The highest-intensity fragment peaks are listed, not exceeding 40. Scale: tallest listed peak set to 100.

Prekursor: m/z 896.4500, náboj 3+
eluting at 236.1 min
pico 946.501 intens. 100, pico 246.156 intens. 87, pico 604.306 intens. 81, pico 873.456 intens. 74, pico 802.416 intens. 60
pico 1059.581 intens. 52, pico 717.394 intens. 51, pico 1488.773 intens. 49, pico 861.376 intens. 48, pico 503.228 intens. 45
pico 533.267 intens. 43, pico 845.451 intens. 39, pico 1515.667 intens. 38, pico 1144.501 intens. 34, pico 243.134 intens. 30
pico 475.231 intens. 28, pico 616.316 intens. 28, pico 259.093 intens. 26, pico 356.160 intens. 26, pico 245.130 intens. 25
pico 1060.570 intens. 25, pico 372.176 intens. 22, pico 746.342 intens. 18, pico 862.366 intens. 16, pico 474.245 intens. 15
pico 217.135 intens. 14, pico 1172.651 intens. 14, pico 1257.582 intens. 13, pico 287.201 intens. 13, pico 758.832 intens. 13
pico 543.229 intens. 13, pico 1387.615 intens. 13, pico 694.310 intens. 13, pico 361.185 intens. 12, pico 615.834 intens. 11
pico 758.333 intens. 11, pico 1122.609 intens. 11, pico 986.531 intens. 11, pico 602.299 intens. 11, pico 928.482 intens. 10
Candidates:
#1 SERFPEDGPELEEILTQLATADAR: 99%
PTMs: none
Calculated mass: 2686.3086 Da
Precursor mass error: +7.3 ppm
Cleavages seen: 13 of 23
Order not fixed by the main ion series: S1-E6, G8-E10, T20-A21, A23-R24
Annotated peaks: 246.156 = y2 | 361.185 = y3 | 533.267 = y5 | 604.306 = y6 | 717.394 = y7 | 845.451 = y8 | 946.501 = y9 | 1059.581 = y10 | 1172.651 = y11 | 746.342 = b6 | 861.376 = b7 | 1144.501 = b10 | 1257.582 = b11 | 1515.667 = b13 | 758.333 = b13^2 | 928.482 = y9-H2O | 356.160 = b3-NH3 | 503.228 = b4-NH3 | 217.135 = int(FP-CO) | 243.134 = int(EL) | 245.130 = int(FP) | 259.093 = int(EE) | 372.176 = int(ELE) | 758.832 = b13^2 iso1

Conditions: Species: Homo sapiens. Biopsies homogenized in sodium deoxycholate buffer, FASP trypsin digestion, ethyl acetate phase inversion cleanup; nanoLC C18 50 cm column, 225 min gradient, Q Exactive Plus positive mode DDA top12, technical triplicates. Sample conditions: material: colon mucosa biopsy (sigmoid); clinical group: ulcerative colitis (non-inflamed tissue); method: nanoLC C18, Q Exactive Plus, positive DDA, label-free. The spectra were recorded with HCD fragmentation.